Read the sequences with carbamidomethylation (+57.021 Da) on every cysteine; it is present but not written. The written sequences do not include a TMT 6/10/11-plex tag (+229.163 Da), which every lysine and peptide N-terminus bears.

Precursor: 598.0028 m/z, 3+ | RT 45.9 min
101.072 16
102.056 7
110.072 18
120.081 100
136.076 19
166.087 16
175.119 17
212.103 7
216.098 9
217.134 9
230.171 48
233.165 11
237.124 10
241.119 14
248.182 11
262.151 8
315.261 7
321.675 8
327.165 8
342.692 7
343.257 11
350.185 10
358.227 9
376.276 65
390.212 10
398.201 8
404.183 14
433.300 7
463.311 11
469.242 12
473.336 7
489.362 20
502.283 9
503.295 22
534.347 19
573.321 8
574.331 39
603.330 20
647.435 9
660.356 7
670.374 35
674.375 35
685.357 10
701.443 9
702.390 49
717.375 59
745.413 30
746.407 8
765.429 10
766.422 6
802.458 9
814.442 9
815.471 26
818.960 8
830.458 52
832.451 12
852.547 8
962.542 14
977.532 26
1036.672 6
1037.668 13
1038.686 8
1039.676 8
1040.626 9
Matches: {"NSAASGLFIQAIQSR": "99%"}
Mods: only the fixed ones
Theoretical neutral mass: 1790.9842 Da
Precursor error: +1.3 ppm
Intensity explained: 48%
Backbone bonds with an ion: 12 of 14
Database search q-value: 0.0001
Precursor neutral mass: 1790.987 Da
Order not fixed by the main ion series: N1-A3
Peak identities:
F immonium 120.081
b6 717.375
b7 830.458
y6 702.390
tag ion 230.171
y5 574.331
y7 815.471
b8 977.532
y4 503.295
y1 175.119
Q immonium 101.072
y8 962.542
y6-NH3 685.357
y3 390.212
internal-QS 216.098
b3 502.283
a7 802.458
b4 573.321
y2 262.151
b5 660.356
y6-H2O^2 342.692

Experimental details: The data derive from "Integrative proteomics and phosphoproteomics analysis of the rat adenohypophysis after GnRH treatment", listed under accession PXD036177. This one is from Rattus norvegicus. Recorded for this sample: material: adenohypophysis; multiplexed conditions: negative control and GnRH (gonadorelin) treated. Protein cleavage by trypsin. Measured on Q Exactive HF (HCD).